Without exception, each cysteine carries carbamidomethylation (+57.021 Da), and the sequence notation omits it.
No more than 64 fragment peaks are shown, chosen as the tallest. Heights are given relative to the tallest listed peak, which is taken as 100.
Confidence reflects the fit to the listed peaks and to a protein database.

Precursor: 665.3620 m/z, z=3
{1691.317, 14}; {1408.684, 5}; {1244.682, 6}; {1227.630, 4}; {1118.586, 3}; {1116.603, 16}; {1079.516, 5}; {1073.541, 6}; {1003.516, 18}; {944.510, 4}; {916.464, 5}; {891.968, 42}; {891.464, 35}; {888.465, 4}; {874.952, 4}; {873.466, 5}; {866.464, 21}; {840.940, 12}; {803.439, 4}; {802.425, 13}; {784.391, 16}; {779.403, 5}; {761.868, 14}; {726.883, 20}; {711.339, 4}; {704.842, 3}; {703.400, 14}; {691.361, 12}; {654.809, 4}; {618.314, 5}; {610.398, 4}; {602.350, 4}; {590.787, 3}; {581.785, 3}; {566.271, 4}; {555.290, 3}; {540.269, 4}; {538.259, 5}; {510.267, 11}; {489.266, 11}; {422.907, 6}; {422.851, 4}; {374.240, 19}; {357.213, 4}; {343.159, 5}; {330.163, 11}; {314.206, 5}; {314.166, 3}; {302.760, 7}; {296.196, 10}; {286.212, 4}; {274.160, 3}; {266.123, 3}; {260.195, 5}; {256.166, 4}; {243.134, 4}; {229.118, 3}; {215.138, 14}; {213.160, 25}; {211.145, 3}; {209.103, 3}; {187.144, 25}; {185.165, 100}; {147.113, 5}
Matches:
1. VITLDAHQLHYTIDNLK	almost certain, 99%
Modified residues: none
Monoisotopic mass: 1993.0633 Da
Precursor mass error: +0.4 ppm
Matched intensity: 72%
Backbone bonds with an ion: 14 of 16
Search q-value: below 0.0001
Source protein: Titin (sls, Q9I7U4)
Position in protein: 17909-17925
Protein's organism: Drosophila melanogaster
Precursor neutral mass: 1993.064 Da
Labelled peaks: 147.11 (y1), 185.17 (a2), 187.14 (internal IT-CO), 209.10 (internal AH), 213.16 (b2), 215.14 (internal IT), 229.12 (internal LD), 260.20 (y2), 266.12 (internal HQ), 286.21 (a3), 296.20 (b3-H2O), 314.21 (b3), 330.16 (internal TLD), 343.16 (internal IDN), 357.21 (y3-NH3), 374.24 (y3), 489.27 (y4), 602.35 (y5), 691.36 (y11++), 703.40 (y6), 726.88 (y12++), 784.39 (y13++), 840.94 (y14++), 866.46 (y7), 891.46 (y15++), 891.97 (y15++ M+1), 1003.52 (y8), 1116.60 (y9), 1227.63 (y10-NH3)
Probable second peptide in the scan: AALEAAAIAEAEAK, charge 2, m/z 664.86; its peaks: 256.17 (b3), 802.43 (y8), 873.47 (y9), 944.51 (y10), 1073.54 (y11)

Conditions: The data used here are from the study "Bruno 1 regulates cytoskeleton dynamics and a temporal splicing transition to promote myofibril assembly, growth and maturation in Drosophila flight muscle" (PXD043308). In terms of species, the sample is from Drosophila melanogaster. Conditions of this sample: material: flight muscle. enzyme=trypsin. For these measurements the instrument was Q Exactive HF and fragmentation was done by HCD.